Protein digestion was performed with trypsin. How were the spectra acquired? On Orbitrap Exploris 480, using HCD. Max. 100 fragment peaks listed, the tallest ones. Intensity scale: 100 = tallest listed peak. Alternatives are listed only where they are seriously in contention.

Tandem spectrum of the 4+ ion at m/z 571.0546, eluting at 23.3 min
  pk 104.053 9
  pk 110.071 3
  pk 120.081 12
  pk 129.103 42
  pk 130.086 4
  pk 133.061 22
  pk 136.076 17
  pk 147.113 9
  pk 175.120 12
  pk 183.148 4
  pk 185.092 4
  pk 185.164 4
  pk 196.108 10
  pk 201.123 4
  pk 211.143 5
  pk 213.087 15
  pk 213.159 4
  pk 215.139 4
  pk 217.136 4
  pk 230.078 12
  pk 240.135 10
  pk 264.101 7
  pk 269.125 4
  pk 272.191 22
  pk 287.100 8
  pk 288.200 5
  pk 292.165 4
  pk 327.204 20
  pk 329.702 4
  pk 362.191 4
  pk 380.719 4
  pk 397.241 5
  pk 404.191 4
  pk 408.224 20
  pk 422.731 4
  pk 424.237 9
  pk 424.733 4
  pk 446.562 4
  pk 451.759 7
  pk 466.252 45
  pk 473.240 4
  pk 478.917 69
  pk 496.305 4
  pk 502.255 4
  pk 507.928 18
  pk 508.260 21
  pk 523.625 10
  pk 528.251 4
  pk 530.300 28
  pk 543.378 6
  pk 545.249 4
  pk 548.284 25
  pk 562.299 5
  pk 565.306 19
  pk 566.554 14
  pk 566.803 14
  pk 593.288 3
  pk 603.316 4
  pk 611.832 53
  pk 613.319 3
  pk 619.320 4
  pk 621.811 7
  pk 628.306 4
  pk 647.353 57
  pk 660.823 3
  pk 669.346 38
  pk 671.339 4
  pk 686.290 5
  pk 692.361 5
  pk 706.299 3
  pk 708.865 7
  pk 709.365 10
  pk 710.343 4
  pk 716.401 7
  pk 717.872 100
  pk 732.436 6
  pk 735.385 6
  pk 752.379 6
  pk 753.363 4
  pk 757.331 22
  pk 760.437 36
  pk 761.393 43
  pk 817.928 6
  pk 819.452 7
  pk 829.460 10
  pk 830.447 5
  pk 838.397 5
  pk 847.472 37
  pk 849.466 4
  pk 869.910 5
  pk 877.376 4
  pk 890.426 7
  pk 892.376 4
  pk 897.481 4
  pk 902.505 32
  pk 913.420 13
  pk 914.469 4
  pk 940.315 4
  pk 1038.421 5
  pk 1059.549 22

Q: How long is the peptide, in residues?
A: 19 residues long.

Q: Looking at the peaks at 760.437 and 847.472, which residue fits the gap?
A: The interval measures 87.035 and matches serine (S), residue mass 87.032.

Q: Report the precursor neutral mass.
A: 2280.189 Da, the result of (m/z minus 1.00728) times 4.

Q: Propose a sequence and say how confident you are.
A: YRVEVLSPDYKSGEDVLRR, firm, 99%

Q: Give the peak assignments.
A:
ion	m/z
y12++	717.872
y12+++	478.917
b5	647.353
y10++	611.832
y8++	466.252
y13++	761.393
y11++	669.346
b7	847.472
b6	760.437
y9++	530.300
b4	548.284
b9	1059.549
y4++	272.191
y13+++ iso1	508.260
y10+++	408.224
y13+++	507.928
immonium Y	136.076
int PD	213.087
precursor-NH3++++	566.803
precursor-H2O++++	566.554
y1	175.120
b7-H2O	829.460
y12-NH3++	709.365
b7++	424.237
y12-H2O++	708.865
y13-H2O++	752.379
y14++	817.928
y4	543.378
b7-NH3	830.447
y11+++	446.562
y5++	329.702
int LS	201.123
int SP	185.092
y8-NH3	914.469
y10-NH3++	603.316
b6++	380.719
int VL-CO	185.164
int YK	292.165
int VL	213.159